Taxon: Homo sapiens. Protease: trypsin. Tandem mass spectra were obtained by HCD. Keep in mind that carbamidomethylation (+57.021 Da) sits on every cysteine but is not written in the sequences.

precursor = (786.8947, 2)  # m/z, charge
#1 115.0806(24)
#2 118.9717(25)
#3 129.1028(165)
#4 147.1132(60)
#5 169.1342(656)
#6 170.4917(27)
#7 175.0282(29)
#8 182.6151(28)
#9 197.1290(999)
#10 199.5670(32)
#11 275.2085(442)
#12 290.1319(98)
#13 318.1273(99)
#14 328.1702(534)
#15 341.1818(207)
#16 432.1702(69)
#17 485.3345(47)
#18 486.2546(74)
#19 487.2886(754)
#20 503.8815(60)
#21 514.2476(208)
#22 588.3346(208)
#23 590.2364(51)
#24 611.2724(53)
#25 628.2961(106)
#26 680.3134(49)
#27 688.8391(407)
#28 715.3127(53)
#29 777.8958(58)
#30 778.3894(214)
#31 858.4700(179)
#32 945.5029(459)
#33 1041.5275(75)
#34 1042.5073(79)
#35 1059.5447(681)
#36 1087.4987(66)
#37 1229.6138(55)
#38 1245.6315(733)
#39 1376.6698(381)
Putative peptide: PVMWNSAAQTPDKK
Confidence: 0.99
Mods: none
Formula: C69H109N19O21S
Calculated mass: 1571.7766 Da
Bonds covered: 9 of 13
Protein's organism: Homo sapiens
Residues the ladder does not order: P1-V2, A7-Q9, P11-D12
Matched peaks: y_1-H2O = 129.1028, y_1 = 147.1132, a_2 = 169.1342, b_2 = 197.1290, y_2 = 275.2085, int MW-CO = 290.1319, int MW = 318.1273, b_3 = 328.1702, int PDK = 341.1818, int MWN = 432.1702, a_4 = 486.2546, y_4 = 487.2886, b_4 = 514.2476, y_5 = 588.3346, b_5-NH3 = 611.2724, b_5 = 628.2961, y_12^2+ = 688.8391, prec-H2O^2+ = 777.8958, prec-NH3^2+ = 778.3894, y_8 = 858.4700, y_9 = 945.5029, y_10-H2O = 1041.5275, y_10 = 1059.5447, y_11 = 1245.6315, y_12 = 1376.6698